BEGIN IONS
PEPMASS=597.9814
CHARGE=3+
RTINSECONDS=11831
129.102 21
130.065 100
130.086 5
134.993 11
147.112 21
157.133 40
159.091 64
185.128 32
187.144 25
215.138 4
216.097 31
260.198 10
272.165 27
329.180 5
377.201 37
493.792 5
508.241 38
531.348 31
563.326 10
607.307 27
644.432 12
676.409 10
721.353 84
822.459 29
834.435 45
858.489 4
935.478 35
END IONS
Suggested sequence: LASQLTGWTLNVMTEK
Match confidence: almost certain, 99%
Other possibilities: none
Mods: none
Elemental formula: C79H130N20O25S
Calculated mass: 1790.9237 Da
Intensity explained: 67%
Backbone bonds with an ion: 8 of 15
Taxon: Pseudomonas putida
Observed mass: 1790.922 Da
Stretches of unproven order: L1-A2, S3-W8, T14-E15
Identified fragments: 147.112 y1; 377.201 y3; 508.241 y4; 607.307 y5; 721.353 y6; 834.435 y7; 935.478 y8; 185.128 b2; 129.102 y1-H2O; 130.086 y1-NH3; 157.133 a2; 187.144 internal-LT-CO; 215.138 internal-LT; 216.097 internal-SQ; 329.180 internal-SQL; 159.091 imm(W)

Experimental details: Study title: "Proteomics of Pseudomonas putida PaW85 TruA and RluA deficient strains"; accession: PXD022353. The origin of the sample is Pseudomonas putida KT2440. Recorded for this sample: strain: PaW85 (KT2440 isogenic); material: whole cells; genotype: rluA deletion; medium: M9 glucose + casamino acids; time: mid-log phase. Protease: trypsin. Spectrometer: LTQ Orbitrap XL.